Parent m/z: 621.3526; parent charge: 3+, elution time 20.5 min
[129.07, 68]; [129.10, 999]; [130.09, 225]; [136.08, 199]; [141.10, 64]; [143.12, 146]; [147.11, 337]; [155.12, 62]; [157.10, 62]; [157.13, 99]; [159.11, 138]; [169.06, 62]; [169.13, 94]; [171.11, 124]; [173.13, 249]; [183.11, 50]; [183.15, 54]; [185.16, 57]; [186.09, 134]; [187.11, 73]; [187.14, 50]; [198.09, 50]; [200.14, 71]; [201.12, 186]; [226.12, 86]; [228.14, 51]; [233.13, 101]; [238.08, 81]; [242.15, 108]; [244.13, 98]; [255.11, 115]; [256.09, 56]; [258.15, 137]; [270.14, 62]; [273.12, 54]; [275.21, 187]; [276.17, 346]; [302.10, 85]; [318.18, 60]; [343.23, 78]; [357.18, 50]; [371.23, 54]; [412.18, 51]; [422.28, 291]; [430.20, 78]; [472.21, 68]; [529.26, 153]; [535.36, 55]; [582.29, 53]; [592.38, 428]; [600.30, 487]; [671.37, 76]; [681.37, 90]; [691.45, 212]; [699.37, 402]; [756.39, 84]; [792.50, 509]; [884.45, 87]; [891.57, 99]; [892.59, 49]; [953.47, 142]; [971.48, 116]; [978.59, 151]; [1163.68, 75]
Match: KDGEVAVGQSVTVGIFKK (firm, 99%)
Modified residues: none; Calculated mass: 1861.0309 Da; Precursor mass error: +2.7 ppm; Bonds covered: 15 of 17; Protein match: Large ribosomal subunit protein uL3 (rplC, A0A0K2G9U3); Protein positions: 84-101; Observed mass: 1861.036 Da; Residues the ladder does not order: K1-D2, G3-E4
Fragment matches:
129.10 → y1-18
130.09 → y1-17
143.12 → internal VA-28
147.11 → y1
157.10 → internal VG
159.11 → internal SV-28
171.11 → internal VA
173.13 → internal VT-28
183.11 → internal VT-18
186.09 → internal GQ
187.11 → internal SV
201.12 → internal VT
226.12 → b2-18
228.14 → internal AVG
244.13 → b2
255.11 → internal GQS-18
258.15 → internal TVG
273.12 → internal GQS
275.21 → y2
276.17 → internal FK
302.10 → internal DGE
318.18 → internal GIF
357.18 → internal GEVA
371.23 → internal TVGI
412.18 → b4-18
422.28 → y3
430.20 → b4
529.26 → b5
535.36 → y4
582.29 → b6-18
592.38 → y5
600.30 → b6
671.37 → a7
691.45 → y6
699.37 → b7
756.39 → b8
792.50 → y7
884.45 → b9
891.57 → y8
953.47 → b10-18
971.48 → b10
978.59 → y9
1163.68 → y11

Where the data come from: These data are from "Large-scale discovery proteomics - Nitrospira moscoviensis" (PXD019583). The sample was obtained from Nitrospira moscoviensis. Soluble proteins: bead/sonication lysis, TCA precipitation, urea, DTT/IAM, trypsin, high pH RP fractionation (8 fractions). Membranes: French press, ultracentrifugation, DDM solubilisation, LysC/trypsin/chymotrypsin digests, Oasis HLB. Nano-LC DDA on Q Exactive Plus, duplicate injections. The sample: strain: M-1; genome: NZ_CP011801.1; material: cells; medium: NOB mineral salts medium with nitrite; setting: membrane bioreactor, steady state; extract: membrane protein fraction (DDM solubilised). Proteins were subjected to digestion with trypsin.